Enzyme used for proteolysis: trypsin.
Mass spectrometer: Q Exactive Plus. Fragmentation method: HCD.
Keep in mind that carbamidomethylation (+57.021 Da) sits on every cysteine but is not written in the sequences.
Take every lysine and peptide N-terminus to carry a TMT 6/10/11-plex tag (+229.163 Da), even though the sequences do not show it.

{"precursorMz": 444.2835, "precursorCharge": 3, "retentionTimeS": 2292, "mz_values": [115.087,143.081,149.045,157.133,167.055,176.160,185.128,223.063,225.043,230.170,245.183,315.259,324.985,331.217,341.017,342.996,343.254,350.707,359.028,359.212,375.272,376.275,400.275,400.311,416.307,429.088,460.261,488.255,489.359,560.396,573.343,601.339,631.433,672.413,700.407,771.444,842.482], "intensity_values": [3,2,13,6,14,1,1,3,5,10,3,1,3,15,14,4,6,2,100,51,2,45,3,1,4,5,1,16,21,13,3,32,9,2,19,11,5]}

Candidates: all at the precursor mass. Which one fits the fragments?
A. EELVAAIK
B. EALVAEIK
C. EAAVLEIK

The answer is A, EELVAAIK.

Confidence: near certain
Fragment ions:
115.09: int(AA-CO)
143.08: int(AA)
157.13: int(AI-CO)
185.13: int(AI)
230.17: whole tag
245.18: y2^2+
331.22: a1
359.21: b1
376.28: y1
460.26: a2
488.26: b2
489.36: y2
560.40: y3
573.34: a3
601.34: b3
631.43: y4
672.41: a4
700.41: b4
771.44: b5
842.48: b6